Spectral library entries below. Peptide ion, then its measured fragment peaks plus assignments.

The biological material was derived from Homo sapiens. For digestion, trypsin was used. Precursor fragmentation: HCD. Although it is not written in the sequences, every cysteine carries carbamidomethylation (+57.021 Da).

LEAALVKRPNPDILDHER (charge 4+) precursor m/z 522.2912
1205.590 : 0.07 <y10>
1148.637 : 0.05
1049.573 : 0.06
994.492 : 0.09 <y8>
921.546 : 0.04
920.530 : 0.10
897.440 : 0.05 <y7>
886.990 : 0.14 <y15++>
851.471 : 0.34 <y14++>
821.460 : 0.05
807.446 : 0.09
794.929 : 0.70 <y13++>
786.420 : 0.06 <y13-NH3++>
782.413 : 0.24 <y6>
745.396 : 0.68 <y12++>
736.882 : 0.05 <y12-NH3++>
708.377 : 0.07
702.904 : 0.05
702.404 : 0.05
681.347 : 0.16 <y11++>
669.330 : 0.38 <y5>
658.355 : 0.33 <y17+++>
652.868 : 0.14 <b12++>
652.352 : 0.30
615.341 : 1.00 <y16+++>
609.335 : 0.05
596.327 : 0.05
591.663 : 0.33 <y15+++>
587.321 : 0.05
585.990 : 0.05
571.297 : 0.04
567.983 : 0.36 <y14+++>
562.312 : 0.05
556.246 : 0.33 <y4>
531.806 : 0.15
530.289 : 0.15 <y13+++>
497.750 : 0.09 <y8++>
497.265 : 0.06 <y12+++>
496.286 : 0.07
489.766 : 0.07
489.517 : 0.05
461.757 : 0.07 <y16++++>
460.769 : 0.09
441.220 : 0.54 <y3>
391.710 : 0.10 <y6++>
385.208 : 0.08 <b4>
357.213 : 0.04 <a4>
335.168 : 0.08 <y5++>
314.170 : 0.16 <b3>
304.161 : 0.06 <y2>
278.627 : 0.05 <y4++>
272.123 : 0.11 <EAA internal>
256.165 : 0.18 <AAL internal>
243.133 : 0.56 <b2>
221.113 : 0.07 <y3++>
215.139 : 0.78 <a2>
211.144 : 0.05
201.087 : 0.08 <EA internal>
197.128 : 0.04
185.165 : 0.08
185.128 : 0.06 <AL internal>
175.119 : 0.16 <y1>
173.092 : 0.06 <EA-CO internal>
157.133 : 0.08 <AL-CO internal>
How sure: secure